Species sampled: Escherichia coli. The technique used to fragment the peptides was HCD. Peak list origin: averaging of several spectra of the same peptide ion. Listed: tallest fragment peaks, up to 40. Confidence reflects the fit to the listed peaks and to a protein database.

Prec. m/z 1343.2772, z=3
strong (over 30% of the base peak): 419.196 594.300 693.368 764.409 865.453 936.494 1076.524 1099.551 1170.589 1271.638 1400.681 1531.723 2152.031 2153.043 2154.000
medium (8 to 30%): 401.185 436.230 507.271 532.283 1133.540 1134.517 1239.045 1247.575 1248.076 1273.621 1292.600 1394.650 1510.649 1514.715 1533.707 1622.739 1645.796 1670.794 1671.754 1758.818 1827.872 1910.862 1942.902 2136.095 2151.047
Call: LDDTSSEFNTQRVEC(cam)LELDN(deam)LM(ox)ETAYATAVSANFR
How sure: good, 85%
Could also be: LDDTSSEFN(deam)TQRVEC(cam)LELDNLM(ox)ETAYATAVSANFR (speculative, 5%)
The site of the modification is ambiguous.
Bond coverage: 12 of 34
Source protein: Succinate dehydrogenase flavoprotein subunit (sdhA, P0AC41)
Order not fixed by the main ion series: L1-E14, C15-M22, N33-R35
Ion assignments, assuming the first: 436.23 [y3] | 507.27 [y4] | 594.30 [y5] | 693.37 [y6] | 764.41 [y7] | 865.45 [y8] | 936.49 [y9] | 1099.55 [y10] | 1170.59 [y11] | 1271.64 [y12] | 1400.68 [y13] | 1622.74 [b14]